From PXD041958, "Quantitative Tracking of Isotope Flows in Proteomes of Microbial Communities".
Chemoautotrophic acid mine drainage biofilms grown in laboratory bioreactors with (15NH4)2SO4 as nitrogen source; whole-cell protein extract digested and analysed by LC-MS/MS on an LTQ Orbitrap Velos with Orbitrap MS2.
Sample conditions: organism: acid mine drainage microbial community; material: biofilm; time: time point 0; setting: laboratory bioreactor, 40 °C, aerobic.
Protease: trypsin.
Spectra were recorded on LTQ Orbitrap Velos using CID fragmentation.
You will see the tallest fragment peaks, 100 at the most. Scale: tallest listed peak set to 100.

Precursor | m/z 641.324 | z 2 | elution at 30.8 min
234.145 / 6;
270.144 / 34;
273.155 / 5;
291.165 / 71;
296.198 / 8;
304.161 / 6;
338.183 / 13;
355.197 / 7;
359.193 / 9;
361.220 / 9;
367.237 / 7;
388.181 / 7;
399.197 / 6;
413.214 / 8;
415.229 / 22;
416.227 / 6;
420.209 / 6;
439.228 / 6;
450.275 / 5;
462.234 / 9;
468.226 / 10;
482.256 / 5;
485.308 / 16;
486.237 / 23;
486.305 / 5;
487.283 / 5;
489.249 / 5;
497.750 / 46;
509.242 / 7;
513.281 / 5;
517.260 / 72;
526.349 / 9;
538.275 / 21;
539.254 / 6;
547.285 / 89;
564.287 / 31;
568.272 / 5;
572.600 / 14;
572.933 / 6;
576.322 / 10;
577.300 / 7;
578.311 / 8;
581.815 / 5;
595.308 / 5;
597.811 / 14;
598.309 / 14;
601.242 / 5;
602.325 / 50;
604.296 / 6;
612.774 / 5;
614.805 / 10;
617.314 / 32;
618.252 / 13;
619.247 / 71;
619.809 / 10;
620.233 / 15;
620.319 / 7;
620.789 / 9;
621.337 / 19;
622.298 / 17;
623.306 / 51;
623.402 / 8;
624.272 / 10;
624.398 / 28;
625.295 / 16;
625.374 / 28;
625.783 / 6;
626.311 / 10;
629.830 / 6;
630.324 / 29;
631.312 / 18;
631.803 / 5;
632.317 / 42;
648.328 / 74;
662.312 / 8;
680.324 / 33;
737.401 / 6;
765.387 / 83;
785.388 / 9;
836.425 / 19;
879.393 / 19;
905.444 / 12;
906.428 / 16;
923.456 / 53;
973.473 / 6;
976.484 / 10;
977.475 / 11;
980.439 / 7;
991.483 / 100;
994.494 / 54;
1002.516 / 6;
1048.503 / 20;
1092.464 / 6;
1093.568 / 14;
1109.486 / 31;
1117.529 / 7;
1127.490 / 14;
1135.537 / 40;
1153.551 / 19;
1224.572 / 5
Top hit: STVASRYPEGSK [99%]
Molecular formula: C54H88N16O20
Matched intensity: 51%
Ions assigned:
234.145  y2
270.144  b3-H2O
273.155  y3-H2O
291.165  y3
359.193  b4
420.209  y4
462.234  y8++
497.750  y9++
517.260  y5
538.275  y10-H2O++
547.285  y10++
568.272  b11++
597.811  y11++
598.309  y11++ isotope
602.325  b6
632.317  parent-H2O++
662.312  y6-H2O
680.324  y6
765.387  b7
836.425  y7
905.444  y8-H2O
906.428  y8-NH3
923.456  y8
973.473  b9-H2O
976.484  y9-H2O
977.475  y9-NH3
991.483  b9
994.494  y9
1048.503  b10
1093.568  y10
1117.529  b11-H2O
1135.537  b11